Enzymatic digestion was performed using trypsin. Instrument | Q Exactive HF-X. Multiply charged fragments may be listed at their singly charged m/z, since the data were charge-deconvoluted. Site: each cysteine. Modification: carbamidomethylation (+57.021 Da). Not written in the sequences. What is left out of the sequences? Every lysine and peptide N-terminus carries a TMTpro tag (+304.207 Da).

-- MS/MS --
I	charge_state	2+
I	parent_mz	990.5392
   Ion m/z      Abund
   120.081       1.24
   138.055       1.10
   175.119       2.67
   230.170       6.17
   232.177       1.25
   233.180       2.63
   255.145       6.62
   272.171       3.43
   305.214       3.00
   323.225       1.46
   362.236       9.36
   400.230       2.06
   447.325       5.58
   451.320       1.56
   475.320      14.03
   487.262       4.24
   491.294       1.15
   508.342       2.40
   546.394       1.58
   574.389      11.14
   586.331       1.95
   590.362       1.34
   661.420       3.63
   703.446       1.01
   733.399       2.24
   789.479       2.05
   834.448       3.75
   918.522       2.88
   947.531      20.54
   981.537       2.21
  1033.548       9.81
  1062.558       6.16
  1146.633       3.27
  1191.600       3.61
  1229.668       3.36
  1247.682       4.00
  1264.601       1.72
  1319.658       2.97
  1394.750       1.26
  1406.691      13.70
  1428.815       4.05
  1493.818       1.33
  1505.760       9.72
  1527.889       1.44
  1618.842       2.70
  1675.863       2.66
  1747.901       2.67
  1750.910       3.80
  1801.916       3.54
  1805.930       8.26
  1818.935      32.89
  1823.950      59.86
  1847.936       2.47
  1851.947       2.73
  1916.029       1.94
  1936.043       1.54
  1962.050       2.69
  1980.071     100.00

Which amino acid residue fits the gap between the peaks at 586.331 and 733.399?
The two peaks differ by 147.068; this matches phenylalanine (F), residue mass 147.068.

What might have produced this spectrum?
GIVSQEDITFVSGAPR (confidence 0.99)

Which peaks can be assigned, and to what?
175.12 y1 +R; 272.17 y2 +P; 400.23 y4 +GA; 487.26 y5 +S; 586.33 y6 +V; 733.40 y7 +F; 834.45 y8 +T; 947.53 y9 +I; 1062.56 y10 +D; 1191.60 y11 +E; 1319.66 y12 +Q; 1406.69 y13 +S; 1505.76 y14 +V; 1618.84 y15 +I; 362.24 b1 +G; 475.32 b2 +I; 574.39 b3 +V; 661.42 b4 +S; 789.48 b5 +Q; 918.52 b6 +E; 1033.55 b7 +D; 1146.63 b8 +I; 1247.68 b9 +T; 1394.75 b10 +F; 1493.82 b11 +V; 255.15 y2-NH3; 1229.67 b9-H2O; 447.33 a2; 546.39 a3; 981.54 precursor-H2O++; 1980.07 precursor; 120.08 imm F; 305.21 whole tag